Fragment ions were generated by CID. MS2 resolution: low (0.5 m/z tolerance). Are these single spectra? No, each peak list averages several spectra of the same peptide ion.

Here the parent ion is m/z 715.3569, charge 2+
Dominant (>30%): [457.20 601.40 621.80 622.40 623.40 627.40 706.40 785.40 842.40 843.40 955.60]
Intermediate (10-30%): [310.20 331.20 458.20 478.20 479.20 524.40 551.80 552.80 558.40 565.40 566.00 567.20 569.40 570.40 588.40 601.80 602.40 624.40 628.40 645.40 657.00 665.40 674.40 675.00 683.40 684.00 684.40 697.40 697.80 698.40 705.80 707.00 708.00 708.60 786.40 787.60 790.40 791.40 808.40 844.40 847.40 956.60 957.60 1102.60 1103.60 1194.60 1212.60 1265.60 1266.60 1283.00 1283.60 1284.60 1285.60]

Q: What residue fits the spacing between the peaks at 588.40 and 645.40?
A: The difference is 57.00, which corresponds to glycine (G), residue mass 57.02.

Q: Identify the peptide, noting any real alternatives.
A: EVVM[+15.9949]LGYGSM[+15.9949]IAK, confident, 99%

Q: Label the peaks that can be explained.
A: 310.20 = b3-H2O | 331.20 = y3 | 457.20 = b4-H2O | 458.20 = b4-H2O M+1 | 478.20 = y4 or y9(2+) | 551.80 = y10(2+) | 565.40 = y5 | 570.40 = b5-H2O | 588.40 = b5 | 601.40 = y11(2+) | 622.40 = y6 | 623.40 = y6 M+1 | 627.40 = b6-H2O | 628.40 = b6-H2O M+1 | 645.40 = b6 | 706.40 = precursor-H2O(2+) | 785.40 = y7 | 786.40 = y7 M+1 | 790.40 = b7-H2O | 791.40 = b7-H2O M+1 | 808.40 = b7 | 842.40 = y8 | 843.40 = y8 M+1 | 847.40 = b8-H2O | 955.60 = y9 | 956.60 = y9 M+1 | 1102.60 = y10 | 1103.60 = y10 M+1 | 1194.60 = b11-H2O | 1212.60 = b11 | 1265.60 = b12-H2O | 1283.60 = b12 | 1284.60 = b12 M+1

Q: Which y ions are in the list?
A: y3, y5, y6, y7, y8, y9, y10 and y11.

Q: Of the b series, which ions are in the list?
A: b5, b6, b7, b11 and b12.